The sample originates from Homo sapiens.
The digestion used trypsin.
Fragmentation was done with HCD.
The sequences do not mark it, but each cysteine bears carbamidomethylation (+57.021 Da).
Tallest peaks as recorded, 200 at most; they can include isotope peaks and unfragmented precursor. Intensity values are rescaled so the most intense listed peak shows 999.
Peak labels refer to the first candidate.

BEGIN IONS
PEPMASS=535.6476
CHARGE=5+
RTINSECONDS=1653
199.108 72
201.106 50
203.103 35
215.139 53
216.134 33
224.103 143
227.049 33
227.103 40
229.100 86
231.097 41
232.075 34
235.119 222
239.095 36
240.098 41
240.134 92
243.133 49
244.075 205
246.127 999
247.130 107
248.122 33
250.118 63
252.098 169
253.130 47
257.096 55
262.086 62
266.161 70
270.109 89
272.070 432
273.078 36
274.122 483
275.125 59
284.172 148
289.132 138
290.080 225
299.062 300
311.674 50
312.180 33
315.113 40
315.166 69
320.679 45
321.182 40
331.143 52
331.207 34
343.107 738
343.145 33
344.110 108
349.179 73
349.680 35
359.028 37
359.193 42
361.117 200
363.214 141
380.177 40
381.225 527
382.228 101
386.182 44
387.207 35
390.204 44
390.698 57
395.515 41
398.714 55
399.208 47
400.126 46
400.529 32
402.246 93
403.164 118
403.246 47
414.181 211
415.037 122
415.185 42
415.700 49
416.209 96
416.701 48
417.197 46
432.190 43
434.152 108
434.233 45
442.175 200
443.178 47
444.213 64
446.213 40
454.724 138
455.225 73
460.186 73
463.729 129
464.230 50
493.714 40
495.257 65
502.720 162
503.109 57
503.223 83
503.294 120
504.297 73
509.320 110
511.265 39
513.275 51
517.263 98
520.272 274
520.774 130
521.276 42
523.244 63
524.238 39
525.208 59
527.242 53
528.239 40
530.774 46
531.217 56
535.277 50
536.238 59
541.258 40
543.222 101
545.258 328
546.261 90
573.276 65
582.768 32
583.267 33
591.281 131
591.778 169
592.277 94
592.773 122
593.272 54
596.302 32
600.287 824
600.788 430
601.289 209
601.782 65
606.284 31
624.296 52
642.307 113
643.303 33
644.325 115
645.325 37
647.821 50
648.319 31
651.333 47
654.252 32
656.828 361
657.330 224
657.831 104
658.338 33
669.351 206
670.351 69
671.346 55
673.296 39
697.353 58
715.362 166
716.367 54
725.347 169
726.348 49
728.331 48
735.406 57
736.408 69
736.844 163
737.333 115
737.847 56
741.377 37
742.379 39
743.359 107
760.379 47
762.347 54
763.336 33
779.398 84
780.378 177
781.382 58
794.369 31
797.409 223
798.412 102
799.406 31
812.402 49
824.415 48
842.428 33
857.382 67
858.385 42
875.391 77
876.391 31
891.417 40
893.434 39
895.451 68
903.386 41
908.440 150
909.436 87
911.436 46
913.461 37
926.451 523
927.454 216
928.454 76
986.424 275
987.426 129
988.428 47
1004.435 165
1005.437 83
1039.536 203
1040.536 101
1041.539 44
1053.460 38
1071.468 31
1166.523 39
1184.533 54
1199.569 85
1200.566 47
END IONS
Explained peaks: 284.172: y2 +HK, 381.225: y3 +P, 509.320: y4 +K, 669.351: y5 +C, 797.409: y6 +Q, 399.208: y6^2, 926.451: y7 +E, 463.729: y7^2, 1039.536: y8 +I, 520.272: y8^2, 1199.569: y9 +C, 600.287: y9^2, 400.529: y9^3, 656.828: y10^2 +L, 736.844: y11^2 +C, 290.080: b2 +EC, 361.117: b3 +A, 460.186: b4 +V, 875.391: b8, 1004.435: b9 +E, 502.720: b9^2, 266.161: y2-H2O, 363.214: y3-H2O, 780.378: y6-NH3, 390.698: y6-NH3^2, 908.440: y7-H2O, 454.724: y7-H2O^2, 511.265: y8-H2O^2, 591.281: y9-H2O^2, 591.778: y9-NH3^2, 647.821: y10-H2O^2, 728.331: y11-NH3^2, 891.417: y14-H2O^2, 272.070: b2-H2O, 343.107: b3-H2O, 442.175: b4-H2O, 543.222: b5-H2O, 857.382: b8-H2O, 986.424: b9-H2O, 493.714: b9-H2O^2, 1184.533: b11-H2O, 262.086: a2, 432.190: a4, 199.108: PT internal, 203.103: TE-CO internal, 215.139: IE-CO internal, 227.103: EP internal, 231.097: TE internal, 232.075: CA internal, 235.119: PH internal, 243.133: IE internal, 246.127: CL-CO internal, 274.122: CL internal, 289.132: CK internal, 315.166: EKG internal, 331.143: CAV internal, 359.193: TEK internal, 387.207: LCI internal, 403.164: CIE internal, 434.152: CLC internal, 523.244: CKPH internal, 247.130: CL-CO internal M+1, 275.125: CL internal M+1, 344.110: b3-H2O M+1, 382.228: y3 M+1, 443.178: b4-H2O M+1, 455.225: y7-H2O^2 M+1, 464.230: y7^2 M+1, 503.223: b9^2 M+1, 520.774: y8^2 M+1, 521.276: y8^2 M+2, 592.277: y9-NH3^2 M+1, 592.773: y9-NH3^2 M+2, 593.272: y9-NH3^2 M+3, 600.788: y9^2 M+1, 601.289: y9^2 M+2, 648.319: y10-H2O^2 M+1, 657.330: y10^2 M+1, 657.831: y10^2 M+2, 658.338: y10^2 M+3, 670.351: y5 M+1, 781.382: y6-NH3 M+1, 798.412: y6 M+1, 858.385: b8-H2O M+1, 876.391: b8 M+1, 909.436: y7-H2O M+1, 927.454: y7 M+1, 928.454: y7 M+2, 987.426: b9-H2O M+1, 988.428: b9-H2O M+2, 1005.437: b9 M+1, 1040.536: y8 M+1, 1041.539: y8 M+2, 1200.566: y9 M+1
Top hit: ECAVTEKGEPTCLCIEQCKPHK - 0.99
Modifications: only the fixed ones
Molecular formula: C109H180N32O38S4
Calculated mass: 2673.2019 Da
Error: -0.1 ppm
Backbone bonds with an ion: 15 of 21